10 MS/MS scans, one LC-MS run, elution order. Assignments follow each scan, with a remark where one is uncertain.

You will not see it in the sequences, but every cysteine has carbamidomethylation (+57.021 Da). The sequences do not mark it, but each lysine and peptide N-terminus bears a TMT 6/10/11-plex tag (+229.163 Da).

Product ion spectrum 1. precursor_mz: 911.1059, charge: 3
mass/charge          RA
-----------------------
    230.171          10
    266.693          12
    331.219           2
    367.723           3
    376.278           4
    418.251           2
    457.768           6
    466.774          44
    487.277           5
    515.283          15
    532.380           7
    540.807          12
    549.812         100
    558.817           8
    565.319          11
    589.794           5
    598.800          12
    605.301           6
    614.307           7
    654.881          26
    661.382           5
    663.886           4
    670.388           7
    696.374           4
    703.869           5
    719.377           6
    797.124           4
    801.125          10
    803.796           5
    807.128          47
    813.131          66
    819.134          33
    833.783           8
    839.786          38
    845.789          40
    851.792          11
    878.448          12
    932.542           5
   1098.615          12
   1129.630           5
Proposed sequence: TSS[+79.9663]KESS[+79.9663]PIPS[+79.9663]PTSDRK (55%); TS[+79.9663]SKESS[+79.9663]PIPS[+79.9663]PTSDRK (15%); TSSKES[+79.9663]S[+79.9663]PIPS[+79.9663]PTSDRK (10%); TSS[+79.9663]KES[+79.9663]SPIPS[+79.9663]PTSDRK (5%)
Protein: Spectrin beta chain, non-erythrocytic 1 (SPTBN1, Q01082)
Protein positions: 2159-2175
Marked peaks under the best match:
  230.17 tag ion
  266.69 y2++
  331.22 b1
  367.72 y4++
  376.28 y1
  418.25 b2
  457.77 y6-H2O++
  466.77 y6++
  487.28 b3-H3PO4
  532.38 y2
  549.81 y8-H3PO4++
  589.79 y8-H2O++
  598.80 y8++
  614.31 b7-H3PO4++
  654.88 y10-H3PO4++
  703.87 y10++
  719.38 b9-H3PO4++
  878.45 precursor-H3PO4+++
  932.54 y6
  1098.62 y8-H3PO4

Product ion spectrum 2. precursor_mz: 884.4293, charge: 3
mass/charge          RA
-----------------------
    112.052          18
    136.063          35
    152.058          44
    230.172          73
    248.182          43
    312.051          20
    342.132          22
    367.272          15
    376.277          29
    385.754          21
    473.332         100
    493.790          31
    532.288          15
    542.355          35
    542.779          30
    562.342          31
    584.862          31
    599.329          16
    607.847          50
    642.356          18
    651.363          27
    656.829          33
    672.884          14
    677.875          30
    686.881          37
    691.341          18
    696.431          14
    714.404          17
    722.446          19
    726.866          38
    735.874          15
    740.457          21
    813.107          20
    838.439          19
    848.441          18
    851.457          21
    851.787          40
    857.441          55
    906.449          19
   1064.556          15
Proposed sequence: KNS[+79.9663]TDLDSAPEDPTS[+79.9663]PK with an M+2 precursor (95%)
Protein: Protein capicua homolog (CIC, Q96RK0)
Protein positions: 2304-2320
Marked peaks:
  230.17 tag ion
  342.13 internal PED
  376.28 y1
  385.75 b3-H3PO4++
  473.33 y2
  493.79 b5-H3PO4++
  542.36 y3-H3PO4
  542.78 b5++
  599.33 b6++
  607.85 b7-H3PO4++
  651.36 b8-H3PO4++
  656.83 b7++
  686.88 b9-H3PO4++
  691.34 b8-H2O++
  726.87 b9-H2O++
  735.87 b9++
  740.46 y5-H3PO4
  838.44 y5
  851.46 b3-NH3
  857.44 b12-H3PO4++
  906.45 b12++

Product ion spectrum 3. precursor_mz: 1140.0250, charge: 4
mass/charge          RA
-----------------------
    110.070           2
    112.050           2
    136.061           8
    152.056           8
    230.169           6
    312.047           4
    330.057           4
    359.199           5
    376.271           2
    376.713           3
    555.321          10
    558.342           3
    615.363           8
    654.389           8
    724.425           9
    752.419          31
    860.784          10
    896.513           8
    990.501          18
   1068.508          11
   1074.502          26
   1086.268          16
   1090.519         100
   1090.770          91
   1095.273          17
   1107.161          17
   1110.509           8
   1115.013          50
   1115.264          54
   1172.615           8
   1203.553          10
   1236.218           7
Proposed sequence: QSLGHPPPEPGPDRVADAKGDS[+79.9663]ES[+79.9663]EEDEDLEVPVPSR with an M+1 precursor (90%)
Protein: cAMP-dependent protein kinase type II-alpha regulatory subunit (PRKAR2A, P13861)
Protein positions: 57-93
Marked peaks:
  110.07 immonium H
  230.17 tag ion
  359.20 y3
  376.71 b5++
  555.32 y5
  558.34 b3
  615.36 b4
  654.39 y6
  724.43 a5
  752.42 b5
  860.78 b21+++
  896.51 y8
  990.50 b17++
  1115.26 precursor-H3PO4++++
  1172.62 b9

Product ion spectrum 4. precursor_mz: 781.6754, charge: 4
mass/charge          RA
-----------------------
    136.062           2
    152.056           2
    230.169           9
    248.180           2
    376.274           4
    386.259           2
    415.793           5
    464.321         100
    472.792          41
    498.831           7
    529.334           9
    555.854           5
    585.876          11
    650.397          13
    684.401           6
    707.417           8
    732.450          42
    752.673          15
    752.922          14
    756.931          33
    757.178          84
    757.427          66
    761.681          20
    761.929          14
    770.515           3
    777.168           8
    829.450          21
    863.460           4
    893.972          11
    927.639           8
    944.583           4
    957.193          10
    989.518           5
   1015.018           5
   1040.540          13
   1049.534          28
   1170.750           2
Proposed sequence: LKEDILENEDEQNS[+79.9663]PPKK with an M+1 precursor (99%)
Protein: Sister chromatid cohesion protein PDS5 homolog B (PDS5B, Q9NTI5)
Protein positions: 1270-1287
Marked peaks:
  230.17 tag ion
  376.27 y1
  415.79 y3++
  464.32 y4++
  472.79 b4++
  498.83 y5-H3PO4++
  529.33 b5++
  555.85 y6-H3PO4++
  585.88 b6++
  650.40 b7++
  684.40 y8-H3PO4++
  707.42 b8++
  756.93 precursor-H3PO4++++
  757.18 precursor-H3PO4++++ isotope
  757.43 precursor-H3PO4++++ 2nd isotope
  777.17 precursor-NH3++++
  829.45 b10++
  863.46 y11-H3PO4++
  893.97 b11++
  927.64 y4
  944.58 b4
  1015.02 b13++
  1049.53 b14-H3PO4++
  1170.75 b6

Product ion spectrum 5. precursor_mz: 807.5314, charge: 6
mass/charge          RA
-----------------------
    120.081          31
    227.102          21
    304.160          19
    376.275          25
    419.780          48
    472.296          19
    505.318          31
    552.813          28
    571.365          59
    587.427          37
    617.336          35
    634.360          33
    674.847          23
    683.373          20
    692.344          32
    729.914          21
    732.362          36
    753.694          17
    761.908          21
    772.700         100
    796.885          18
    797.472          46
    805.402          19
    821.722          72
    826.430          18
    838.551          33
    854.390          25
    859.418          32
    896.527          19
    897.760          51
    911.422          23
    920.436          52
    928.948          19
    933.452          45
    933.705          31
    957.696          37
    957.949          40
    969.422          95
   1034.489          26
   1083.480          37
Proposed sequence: KPAT[+79.9663]PAEDDEDDDIDLFGS[+79.9663]DNEEEDKEAAQLREER with an M+1 precursor (60%); KPAT[+79.9663]PAEDDEDDDIDLFGS[+79.9663]DN[+0.9840]EEEDKEAAQLREER (30%)
Protein: Elongation factor 1-delta (EEF1D, P29692)
Protein positions: 144-178
Marked peaks under the best match:
  120.08 immonium F
  304.16 y2
  419.78 b4-H3PO4++
  552.81 b6++
  587.43 b1
  617.34 b7++
  674.85 b8++
  683.37 b9-H3PO4++
  692.34 y15+++
  729.91 y10++
  732.36 b9++
  796.89 b10++
  805.40 b11-H3PO4++
  838.55 b4-H3PO4
  854.39 b11++
  920.44 b13-H3PO4++
  969.42 b13++
  1034.49 b15-H3PO4++
  1083.48 b15++

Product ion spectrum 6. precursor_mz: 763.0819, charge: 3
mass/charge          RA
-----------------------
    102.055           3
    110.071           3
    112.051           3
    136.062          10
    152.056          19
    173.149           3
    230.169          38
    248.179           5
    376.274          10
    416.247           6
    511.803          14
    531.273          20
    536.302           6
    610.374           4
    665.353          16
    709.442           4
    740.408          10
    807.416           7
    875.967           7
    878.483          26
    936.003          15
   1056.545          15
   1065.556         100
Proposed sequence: WDYLTQVEKECK with an M+1 precursor (99%)
Protein: Calcyclin-binding protein (CACYBP, Q9HB71)
Protein positions: 163-174
Marked peaks:
  102.06 immonium E
  230.17 tag ion
  376.27 y1
  416.25 b1
  511.80 y4++
  531.27 b2
  536.30 y2
  740.41 y8++
  807.42 b4
  875.97 b10++
  878.48 y10++
  936.00 y11++

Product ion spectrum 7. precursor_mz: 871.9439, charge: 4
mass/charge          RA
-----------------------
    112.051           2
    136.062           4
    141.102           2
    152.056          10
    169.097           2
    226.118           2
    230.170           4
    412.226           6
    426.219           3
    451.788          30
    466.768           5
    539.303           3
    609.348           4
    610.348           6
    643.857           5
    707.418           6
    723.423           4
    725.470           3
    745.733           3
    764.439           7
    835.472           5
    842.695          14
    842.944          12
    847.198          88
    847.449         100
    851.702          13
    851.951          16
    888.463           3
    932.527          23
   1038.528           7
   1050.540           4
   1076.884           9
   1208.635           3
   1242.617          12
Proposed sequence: SKLDWES[+79.9663]FKEEEGIGEELAIHNR with an M+1 precursor (90%)
Protein: Craniofacial development protein 1 (CFDP1, Q9UEE9)
Protein positions: 244-266
Marked peaks:
  230.17 tag ion
  426.22 y3
  451.79 b4++
  539.30 y4
  609.35 b6++
  643.86 b7-H3PO4++
  723.42 y6
  847.20 precursor-H3PO4++++
  847.45 precursor-H3PO4++++ isotope
  1038.53 y9
  1050.54 y16++
  1208.64 y11
  1242.62 y19-H3PO4++

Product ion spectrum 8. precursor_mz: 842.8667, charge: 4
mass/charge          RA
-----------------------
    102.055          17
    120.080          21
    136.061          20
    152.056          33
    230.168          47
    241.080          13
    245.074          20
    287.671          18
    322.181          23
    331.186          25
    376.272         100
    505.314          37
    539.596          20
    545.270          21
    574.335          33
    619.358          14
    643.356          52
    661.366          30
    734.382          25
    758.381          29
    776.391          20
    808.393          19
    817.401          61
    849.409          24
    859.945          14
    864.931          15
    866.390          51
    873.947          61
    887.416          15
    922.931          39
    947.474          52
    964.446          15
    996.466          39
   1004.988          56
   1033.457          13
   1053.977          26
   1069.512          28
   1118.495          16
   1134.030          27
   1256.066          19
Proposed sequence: LFEDDDS[+79.9663]NEKLFDEEEDSS[+79.9663]EK with an M+1 precursor (98%)
Protein: 17S U2 SnRNP complex component HTATSF1 (HTATSF1, O43719)
Protein positions: 696-716
Marked peaks:
  102.06 immonium E
  120.08 immonium F
  230.17 tag ion
  245.07 internal ED
  287.67 y3-H3PO4++
  331.19 y4-H3PO4++
  376.27 y1
  505.31 y2
  574.34 y3-H3PO4
  619.36 b3
  661.37 y4-H3PO4
  734.38 b4
  776.39 y5-H3PO4
  817.40 b10-H3PO4++
  849.41 b5
  866.39 b10++
  873.95 b11-H3PO4++
  922.93 b11++
  947.47 b12-H3PO4++
  964.45 b6
  996.47 b12++
  1004.99 b13-H3PO4++
  1033.46 b7-H3PO4
  1053.98 b13++
  1069.51 b14-H3PO4++
  1118.50 b14++
  1134.03 b15-H3PO4++
  1256.07 b17-H3PO4++

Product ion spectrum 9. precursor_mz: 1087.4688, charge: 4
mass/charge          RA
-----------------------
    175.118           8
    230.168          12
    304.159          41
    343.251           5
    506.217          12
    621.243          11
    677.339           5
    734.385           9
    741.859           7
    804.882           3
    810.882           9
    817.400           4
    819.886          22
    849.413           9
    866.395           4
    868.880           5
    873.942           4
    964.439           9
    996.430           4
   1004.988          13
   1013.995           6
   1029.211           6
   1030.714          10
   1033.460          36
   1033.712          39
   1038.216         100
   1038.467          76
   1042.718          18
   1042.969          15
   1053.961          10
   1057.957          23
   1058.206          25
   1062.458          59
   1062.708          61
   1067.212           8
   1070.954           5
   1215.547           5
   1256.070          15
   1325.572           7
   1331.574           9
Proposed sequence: LFEDDDS[+79.9663]NEKLFDEEEDSS[+79.9663]EKLFDDSDER with an M+2 precursor (55%); LFEDDDS[+79.9663]NEKLFDEEEDS[+79.9663]SEKLFDDSDER with an M+2 precursor (45%)
Protein: 17S U2 SnRNP complex component HTATSF1 (HTATSF1, O43719)
Protein positions: 696-724
Marked peaks under the best match:
  175.12 y1
  230.17 tag ion
  304.16 y2
  343.25 b1
  506.22 y4
  621.24 y5
  677.34 y9++
  734.39 b4
  741.86 y10++
  817.40 b10-H3PO4++
  819.89 y12-H3PO4++
  849.41 b5
  866.40 b10++
  868.88 y12++
  873.94 b11-H3PO4++
  964.44 b6
  1004.99 b13-H3PO4++
  1033.46 b7-H3PO4
  1070.95 y16-H3PO4++
  1256.07 b17-H3PO4++

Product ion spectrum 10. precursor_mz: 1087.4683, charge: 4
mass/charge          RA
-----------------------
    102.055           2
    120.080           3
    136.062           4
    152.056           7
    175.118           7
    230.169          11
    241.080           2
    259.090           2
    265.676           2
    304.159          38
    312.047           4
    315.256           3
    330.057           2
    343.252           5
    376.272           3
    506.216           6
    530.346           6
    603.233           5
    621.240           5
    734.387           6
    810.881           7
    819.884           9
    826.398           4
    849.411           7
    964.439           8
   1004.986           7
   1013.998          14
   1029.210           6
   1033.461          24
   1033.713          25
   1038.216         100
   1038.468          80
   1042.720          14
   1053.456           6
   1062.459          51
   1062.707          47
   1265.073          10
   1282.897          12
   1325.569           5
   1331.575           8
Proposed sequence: LFEDDDS[+79.9663]NEKLFDEEEDSS[+79.9663]EKLFDDSDER with an M+2 precursor (30%); LFEDDDS[+79.9663]NEKLFDEEEDS[+79.9663]SEKLFDDSDER with an M+2 precursor (30%); LFEDDDSNEKLFDEEEDS[+79.9663]S[+79.9663]EKLFDDSDER with an M+2 precursor (25%)
Protein: 17S U2 SnRNP complex component HTATSF1 (HTATSF1, O43719)
Protein positions: 696-724
Marked peaks under the best match:
  102.06 immonium E
  120.08 immonium F
  175.12 y1
  230.17 tag ion
  304.16 y2
  315.26 a1
  343.25 b1
  506.22 y4
  603.23 y5-H2O
  621.24 y5
  734.39 b4
  819.88 y12-H3PO4++
  849.41 b5
  964.44 b6
  1004.99 b13-H3PO4++
  1033.46 b7-H3PO4

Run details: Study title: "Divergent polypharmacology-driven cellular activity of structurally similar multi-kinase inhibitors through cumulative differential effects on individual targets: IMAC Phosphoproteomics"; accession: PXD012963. The biological material was derived from Homo sapiens. The sample: strain: NCI-H1155; material: cells; health: lung cancer cell line; dose: 1 µM; time: 3 h; extract: IMAC phosphopeptide enrichment; tmt channels: DMSO vehicle, foretinib, cabozantinib (duplicates each). Proteins were digested with trypsin. The peptides were measured on Q Exactive.